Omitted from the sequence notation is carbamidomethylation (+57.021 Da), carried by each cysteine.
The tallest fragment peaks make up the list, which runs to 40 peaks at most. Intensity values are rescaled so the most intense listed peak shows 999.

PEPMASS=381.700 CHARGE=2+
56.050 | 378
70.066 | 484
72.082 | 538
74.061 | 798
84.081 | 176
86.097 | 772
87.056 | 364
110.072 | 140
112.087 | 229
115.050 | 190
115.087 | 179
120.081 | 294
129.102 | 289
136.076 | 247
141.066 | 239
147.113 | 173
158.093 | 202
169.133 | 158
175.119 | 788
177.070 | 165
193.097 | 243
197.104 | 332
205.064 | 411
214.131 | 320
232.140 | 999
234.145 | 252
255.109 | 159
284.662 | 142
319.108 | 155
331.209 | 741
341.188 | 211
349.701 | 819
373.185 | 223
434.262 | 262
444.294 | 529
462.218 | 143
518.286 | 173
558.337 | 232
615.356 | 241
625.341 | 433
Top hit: M(+15.99)GNLVGR
How sure: 99%
Modified residues: oxidation on M1
Chemical formula: C30H55N11O10S
Theoretical neutral mass: 761.3854 Da
Matched intensity: 59%
Protein match: AIM24 family protein (FRAAL4342, Q0RHP1)
Protein's organism: Frankia alni
Precursor neutral mass: 761.385 Da
Peak assignments:
56.050 | 378 "unknown"
70.066 | 484 "unknown"
72.082 | 538 "imm. V"
74.061 | 798 "unknown"
84.081 | 176 "unknown"
86.097 | 772 "imm. L/I"
87.056 | 364 "imm. N"
110.072 | 140 "unknown"
112.087 | 229 "imm. R-NH3"
115.050 | 190 "unknown"
115.087 | 179 "unknown"
120.081 | 294 "unknown"
129.102 | 289 "unknown"
136.076 | 247 "unknown"
141.066 | 239 "b(2)-CH4SO+"
147.113 | 173 "unknown"
158.093 | 202 "y(1)-NH3+"
169.133 | 158 "unknown"
175.119 | 788 "y(1)+"
177.070 | 165 "a(2)+"
193.097 | 243 "unknown"
197.104 | 332 "unknown"
205.064 | 411 "b(2)+"
214.131 | 320 "y(2)-H2O+"
232.140 | 999 "y(2)+"
234.145 | 252 "unknown"
255.109 | 159 "b(3)-CH4SO+"
284.662 | 142 "unknown"
319.108 | 155 "b(3)+"
331.209 | 741 "y(3)+"
341.188 | 211 "unknown"
349.701 | 819 "precursor-CH4SO++"
373.185 | 223 "precursor-NH3++"
434.262 | 262 "unknown"
444.294 | 529 "y(4)+"
462.218 | 143 "unknown"
518.286 | 173 "unknown"
558.337 | 232 "y(5)+"
615.356 | 241 "y(6)+"
625.341 | 433 "unknown"

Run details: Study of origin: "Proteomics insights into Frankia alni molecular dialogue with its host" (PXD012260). This one is from Frankia alni ACN14a. The sample: strain: ACN14a. Peptides were produced with trypsin as the protease. Analysis was carried out on Q Exactive.